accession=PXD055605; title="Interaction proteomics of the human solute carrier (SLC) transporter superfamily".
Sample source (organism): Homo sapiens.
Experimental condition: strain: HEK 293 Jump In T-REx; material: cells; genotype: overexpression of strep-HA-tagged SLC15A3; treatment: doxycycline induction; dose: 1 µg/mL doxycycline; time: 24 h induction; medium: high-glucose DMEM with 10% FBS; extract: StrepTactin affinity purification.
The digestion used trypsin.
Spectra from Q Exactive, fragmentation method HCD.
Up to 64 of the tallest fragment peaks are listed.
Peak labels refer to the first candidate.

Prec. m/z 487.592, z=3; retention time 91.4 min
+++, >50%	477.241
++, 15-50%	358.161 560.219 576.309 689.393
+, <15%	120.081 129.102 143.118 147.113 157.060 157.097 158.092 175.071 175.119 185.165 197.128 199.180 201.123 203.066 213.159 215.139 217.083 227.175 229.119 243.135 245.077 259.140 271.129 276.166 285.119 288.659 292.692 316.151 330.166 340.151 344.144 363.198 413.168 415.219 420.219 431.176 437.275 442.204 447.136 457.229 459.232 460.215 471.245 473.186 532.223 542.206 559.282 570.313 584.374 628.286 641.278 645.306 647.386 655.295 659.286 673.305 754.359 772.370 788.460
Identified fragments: 129.10 int. VG-CO | 157.10 int. VG | 158.09 y1-NH3 | 175.07 a2 | 175.12 y1 | 185.17 int. IV-CO | 201.12 int. DI-CO | 203.07 b2 | 213.16 int. IV | 215.14 int. EI-CO | 217.08 int. DE-CO | 229.12 int. DI | 243.14 int. EI | 245.08 int. DE | 259.14 y2-NH3 | 276.17 y2 | 288.66 y6^2 | 316.15 b3 | 340.15 int. IDE-H2O | 344.14 int. DID | 358.16 int. IDE | 363.20 y3 | 413.17 b4-H2O | 420.22 y4 | 431.18 b4 | 457.23 int. DEIV | 459.23 y5-H2O | 460.22 y5-NH3 | 471.25 int. IDEI | 473.19 int. DIDE | 477.24 y5 | 532.22 a5 | 542.21 b5-H2O | 559.28 y6-NH3 | 560.22 b5 | 576.31 y6 | 645.31 a6 | 655.30 b6-H2O | 673.31 b6 | 689.39 y7 | 754.36 b7-H2O | 772.37 b7 | 788.46 y8
Assignment: SDIDEIVLVGGSTR [firm, 99%]
Mods: none
Theoretical neutral mass: 1459.7518 Da
Bonds covered: 12 of 13
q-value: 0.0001
Taxon: Homo sapiens
Observed mass: 1459.754 Da